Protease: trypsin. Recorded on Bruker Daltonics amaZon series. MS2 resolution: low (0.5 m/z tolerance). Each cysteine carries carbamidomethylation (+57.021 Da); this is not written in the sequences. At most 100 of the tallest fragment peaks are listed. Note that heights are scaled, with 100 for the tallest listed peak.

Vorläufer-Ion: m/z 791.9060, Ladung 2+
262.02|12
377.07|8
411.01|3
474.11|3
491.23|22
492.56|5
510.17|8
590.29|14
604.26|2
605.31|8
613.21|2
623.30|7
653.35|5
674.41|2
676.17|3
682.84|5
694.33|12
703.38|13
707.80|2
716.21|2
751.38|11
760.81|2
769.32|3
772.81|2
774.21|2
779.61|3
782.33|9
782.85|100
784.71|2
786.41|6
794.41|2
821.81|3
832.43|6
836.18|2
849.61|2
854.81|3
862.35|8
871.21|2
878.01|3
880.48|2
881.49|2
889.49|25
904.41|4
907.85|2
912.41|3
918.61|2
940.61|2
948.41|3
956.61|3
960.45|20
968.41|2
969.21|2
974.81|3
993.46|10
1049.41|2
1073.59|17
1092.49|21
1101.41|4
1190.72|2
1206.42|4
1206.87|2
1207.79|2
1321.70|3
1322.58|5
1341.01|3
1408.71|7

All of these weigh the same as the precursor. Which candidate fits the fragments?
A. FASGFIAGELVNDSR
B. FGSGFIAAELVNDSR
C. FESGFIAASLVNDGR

Option A.

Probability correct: 99%
Peak identities: precursor-H2O++ 782.85 | y8 889.49 | y4 491.23 | b11 1092.49 | y9 960.45 | y10 1073.59 | y5 590.29 | y6 703.38 | b7 694.33 | y2 262.02 | b8 751.38 | b10 993.46 | b6-H2O 605.31 | b5 510.17 | b9-H2O 862.35 | y3 377.07 | b14 1408.71 | b6 623.30 | y7 832.43 | y13++ 682.84 | y4-NH3 474.11 | b13 1321.70 | b9 880.48